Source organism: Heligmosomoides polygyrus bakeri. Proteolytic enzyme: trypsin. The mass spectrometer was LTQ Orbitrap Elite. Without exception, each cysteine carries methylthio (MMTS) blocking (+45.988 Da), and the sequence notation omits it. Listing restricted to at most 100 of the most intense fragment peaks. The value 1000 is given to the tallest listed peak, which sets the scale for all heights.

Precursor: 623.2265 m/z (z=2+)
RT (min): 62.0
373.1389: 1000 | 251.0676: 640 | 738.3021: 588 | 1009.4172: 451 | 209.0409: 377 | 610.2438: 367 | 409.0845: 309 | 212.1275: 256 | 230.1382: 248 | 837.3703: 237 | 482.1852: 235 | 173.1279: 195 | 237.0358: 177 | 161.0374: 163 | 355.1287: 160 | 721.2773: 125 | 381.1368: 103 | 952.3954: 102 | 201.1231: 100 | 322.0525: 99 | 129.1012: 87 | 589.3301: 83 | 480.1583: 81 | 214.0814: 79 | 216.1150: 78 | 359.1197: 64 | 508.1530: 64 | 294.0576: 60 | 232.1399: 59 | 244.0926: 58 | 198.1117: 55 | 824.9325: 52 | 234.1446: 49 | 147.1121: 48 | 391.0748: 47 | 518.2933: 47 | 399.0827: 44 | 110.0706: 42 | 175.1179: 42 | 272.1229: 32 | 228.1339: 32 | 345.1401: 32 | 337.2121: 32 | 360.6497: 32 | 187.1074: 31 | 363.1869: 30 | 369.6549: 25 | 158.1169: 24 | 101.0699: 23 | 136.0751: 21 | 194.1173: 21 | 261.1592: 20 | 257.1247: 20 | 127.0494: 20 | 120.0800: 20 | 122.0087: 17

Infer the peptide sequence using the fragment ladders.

Given a precursor m/z of 623.2265 and a charge of 2+, the neutral mass equals 1244.438 Da.

y series from the C-terminal end, starting value H2O + H+ (19.018):
y1 175.1179: +156.1001 = R
y2 232.1399: +57.0220 = G
y3 381.1368: +148.9969 = C(+45.99)
y4 482.1852: +101.0484 = T
y5 610.2438: +128.0586 = Q
y6 738.3021: +128.0583 = Q
y7 837.3703: +99.0682 = V
y8 952.3954: +115.0251 = D
y9 1009.4172: +57.0218 = G
Delta (MH+ - last y): 236.03 = a gap that may be C(+45.99) + S (this step gives no order)

b-ion series, N-terminus onward, starting at 1.007 (a proton):
b2 237.0358: +236.0285 = a gap that may be C(+45.99) + S (this step gives no order)
b3 294.0576: +57.0218 = G
b4 409.0845: +115.0269 = D
b5 508.1530: +99.0685 = V

The steps fix (236.0285 Da)GDVQQTCGR, where a mass stands for residues that they leave open.

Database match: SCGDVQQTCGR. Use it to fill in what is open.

Gap 236.0285 -> SC[Methylthio] (236.029)
The whole peptide comes to 1244.441 Da, against 1244.438 measured.

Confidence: firm
Assignments: 101.07 is imm(Q), 175.12 is y1, 209.04 is a2, 228.13 is int VQ, 232.14 is y2, 237.04 is b2, 257.12 is int QQ, 272.12 is int GDV, 294.06 is b3, 322.05 is int CGD, 360.65 is y6-H2O(2+), 369.65 is y6(2+), 381.14 is y3, 391.07 is b4-H2O, 409.08 is b4, 480.16 is a5, 482.19 is y4, 508.15 is b5, 610.24 is y5, 721.28 is y6-NH3, 738.30 is y6, 837.37 is y7, 952.40 is y8, 1009.42 is y9